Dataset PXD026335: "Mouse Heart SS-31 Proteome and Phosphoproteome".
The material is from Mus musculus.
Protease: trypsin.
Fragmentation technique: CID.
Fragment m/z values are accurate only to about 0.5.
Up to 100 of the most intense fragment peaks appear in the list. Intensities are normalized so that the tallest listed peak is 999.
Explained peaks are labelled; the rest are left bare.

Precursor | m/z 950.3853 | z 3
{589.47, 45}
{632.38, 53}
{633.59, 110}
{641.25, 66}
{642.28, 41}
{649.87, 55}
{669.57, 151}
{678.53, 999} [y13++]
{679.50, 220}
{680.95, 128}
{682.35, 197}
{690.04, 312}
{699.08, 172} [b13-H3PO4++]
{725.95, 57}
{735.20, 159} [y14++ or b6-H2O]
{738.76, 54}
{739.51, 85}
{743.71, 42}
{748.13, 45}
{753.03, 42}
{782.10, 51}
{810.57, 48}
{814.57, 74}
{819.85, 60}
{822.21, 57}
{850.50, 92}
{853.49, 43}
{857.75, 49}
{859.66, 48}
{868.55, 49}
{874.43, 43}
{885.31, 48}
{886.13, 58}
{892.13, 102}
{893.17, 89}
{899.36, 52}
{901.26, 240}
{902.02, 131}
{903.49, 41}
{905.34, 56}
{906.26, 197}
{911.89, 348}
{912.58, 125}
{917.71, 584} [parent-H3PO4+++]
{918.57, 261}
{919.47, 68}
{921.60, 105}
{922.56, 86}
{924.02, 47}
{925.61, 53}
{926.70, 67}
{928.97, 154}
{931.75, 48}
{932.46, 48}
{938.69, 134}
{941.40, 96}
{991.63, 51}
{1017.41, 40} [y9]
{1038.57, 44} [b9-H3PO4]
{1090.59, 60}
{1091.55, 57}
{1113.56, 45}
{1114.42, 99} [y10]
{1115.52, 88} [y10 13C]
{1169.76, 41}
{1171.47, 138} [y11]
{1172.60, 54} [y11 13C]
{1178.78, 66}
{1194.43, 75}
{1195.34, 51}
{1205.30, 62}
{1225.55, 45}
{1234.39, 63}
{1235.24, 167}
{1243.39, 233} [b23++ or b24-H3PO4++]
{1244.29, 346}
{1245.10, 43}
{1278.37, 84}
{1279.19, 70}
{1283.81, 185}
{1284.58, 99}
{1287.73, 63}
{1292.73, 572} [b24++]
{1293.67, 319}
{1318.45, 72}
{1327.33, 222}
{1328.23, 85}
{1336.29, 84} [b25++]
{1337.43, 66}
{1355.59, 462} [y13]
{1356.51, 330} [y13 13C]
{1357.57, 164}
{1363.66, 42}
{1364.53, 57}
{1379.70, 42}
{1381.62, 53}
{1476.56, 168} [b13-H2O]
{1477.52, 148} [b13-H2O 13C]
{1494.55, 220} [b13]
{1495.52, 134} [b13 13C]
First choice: SRTLS(ph)QS(ph)SESGTLPSGPPGHTMEVSC(cam) (confidence 15%); or SRTLS(ph)QSS(ph)ESGTLPSGPPGHTMEVSC(cam) (confidence 10%); or SRTLSQS(ph)S(ph)ESGTLPSGPPGHTMEVSC(cam) (confidence 10%); or SRT(ph)LSQS(ph)SESGTLPSGPPGHTMEVSC(cam) (confidence 5%); or something unlisted (confidence 60%)
Same sequence; the site is what is uncertain.
Observed mass: 2848.134 Da